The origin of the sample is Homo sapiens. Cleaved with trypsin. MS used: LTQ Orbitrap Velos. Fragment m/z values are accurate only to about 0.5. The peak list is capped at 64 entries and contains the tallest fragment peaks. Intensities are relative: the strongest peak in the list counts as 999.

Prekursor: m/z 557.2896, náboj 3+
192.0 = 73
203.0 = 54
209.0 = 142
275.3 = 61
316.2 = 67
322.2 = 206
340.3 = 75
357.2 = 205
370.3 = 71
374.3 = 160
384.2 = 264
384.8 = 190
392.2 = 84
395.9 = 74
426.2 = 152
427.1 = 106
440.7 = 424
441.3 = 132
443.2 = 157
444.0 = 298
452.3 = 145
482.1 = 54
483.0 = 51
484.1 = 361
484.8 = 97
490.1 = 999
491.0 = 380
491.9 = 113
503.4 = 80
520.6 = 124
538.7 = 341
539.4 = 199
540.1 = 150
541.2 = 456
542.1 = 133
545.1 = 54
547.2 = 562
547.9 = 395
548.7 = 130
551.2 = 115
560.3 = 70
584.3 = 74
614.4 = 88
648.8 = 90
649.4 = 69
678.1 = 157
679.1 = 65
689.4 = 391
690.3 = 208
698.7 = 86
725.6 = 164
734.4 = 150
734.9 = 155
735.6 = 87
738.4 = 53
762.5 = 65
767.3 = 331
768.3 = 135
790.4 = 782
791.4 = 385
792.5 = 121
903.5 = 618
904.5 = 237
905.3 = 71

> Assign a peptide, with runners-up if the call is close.
- SDLKDAHLTWEVAGK, probability 0.99

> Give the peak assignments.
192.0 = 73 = unknown
203.0 = 54 = b2
209.0 = 142 = unknown
275.3 = 61 = y3
316.2 = 67 = b3
322.2 = 206 = unknown
340.3 = 75 = unknown
357.2 = 205 = y4-17
370.3 = 71 = unknown
374.3 = 160 = y4
384.2 = 264 = b7^2
384.8 = 190 = unknown
392.2 = 84 = unknown
395.9 = 74 = y7^2
426.2 = 152 = b4-18
427.1 = 106 = unknown
440.7 = 424 = b8^2
441.3 = 132 = unknown
443.2 = 157 = y8-18^2
444.0 = 298 = unknown
452.3 = 145 = y8^2 or y12^3
482.1 = 54 = unknown
483.0 = 51 = unknown
484.1 = 361 = unknown
484.8 = 97 = unknown
490.1 = 999 = y13^3 or b13^3
491.0 = 380 = unknown
491.9 = 113 = unknown
503.4 = 80 = y5
520.6 = 124 = unknown
538.7 = 341 = unknown
539.4 = 199 = unknown
540.1 = 150 = unknown
541.2 = 456 = unknown
542.1 = 133 = unknown
545.1 = 54 = unknown
547.2 = 562 = unknown
547.9 = 395 = unknown
548.7 = 130 = unknown
551.2 = 115 = unknown
560.3 = 70 = unknown
584.3 = 74 = b10^2
614.4 = 88 = unknown
648.8 = 90 = b11^2
649.4 = 69 = unknown
678.1 = 157 = y12^2
679.1 = 65 = unknown
689.4 = 391 = y6
690.3 = 208 = y6 isotope
698.7 = 86 = b12^2
725.6 = 164 = unknown
734.4 = 150 = unknown
734.9 = 155 = unknown
735.6 = 87 = unknown
738.4 = 53 = unknown
762.5 = 65 = b14^2
767.3 = 331 = b7
768.3 = 135 = b7 isotope
790.4 = 782 = y7
791.4 = 385 = y7 isotope
792.5 = 121 = unknown
903.5 = 618 = y8
904.5 = 237 = y8 isotope
905.3 = 71 = unknown

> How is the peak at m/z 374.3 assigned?
The signal at m/z 374.3 is annotated y4: the last 4 residues (VAGK), charge 1+.

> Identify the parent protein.
Immunoglobulin delta heavy chain (P0DOX3), residues 324 to 338; number of other genes with the same peptide: 1.

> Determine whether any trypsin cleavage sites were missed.
missed=1; after K4.

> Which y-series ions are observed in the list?
y3, y4, y5, y6, y7, y8 and y12.